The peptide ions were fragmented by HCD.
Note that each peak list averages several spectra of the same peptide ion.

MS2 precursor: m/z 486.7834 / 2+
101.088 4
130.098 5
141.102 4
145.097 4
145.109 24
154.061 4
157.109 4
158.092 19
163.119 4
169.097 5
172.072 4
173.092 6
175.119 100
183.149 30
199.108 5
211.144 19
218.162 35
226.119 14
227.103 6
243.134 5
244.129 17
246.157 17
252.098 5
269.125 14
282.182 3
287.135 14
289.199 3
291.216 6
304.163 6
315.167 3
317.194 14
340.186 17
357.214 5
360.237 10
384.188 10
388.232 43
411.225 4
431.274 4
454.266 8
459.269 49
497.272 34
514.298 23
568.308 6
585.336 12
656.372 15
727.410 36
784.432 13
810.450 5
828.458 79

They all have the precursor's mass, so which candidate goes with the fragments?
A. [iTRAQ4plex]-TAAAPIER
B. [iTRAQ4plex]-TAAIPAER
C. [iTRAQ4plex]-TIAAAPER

A, [iTRAQ4plex]-TAAAPIER. Matches (b and y ions) = 10 for A, 8 for B and 4 for C.

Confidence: 99%
Annotation: {"y1": 175.119, "y2": 304.163, "y4": 514.298, "y5": 585.336, "y6": 656.372, "y7": 727.410, "b1": 246.157, "b2": 317.194, "b3": 388.232, "b4": 459.269, "y1-18": 157.109, "y1-17": 158.092, "y2-17": 287.135, "y4-17": 497.272, "y5-17": 568.308, "a1": 218.162, "a2": 289.199, "a3": 360.237, "a4": 431.274, "internal-AP-28": 141.102, "internal-AP": 169.097, "internal-PI-28": 183.149, "internal-PI": 211.144, "internal-IE": 243.134, "internal-API": 282.182, "internal-PIE": 340.186, "internal-APIE": 411.225, "tag ion": 145.109}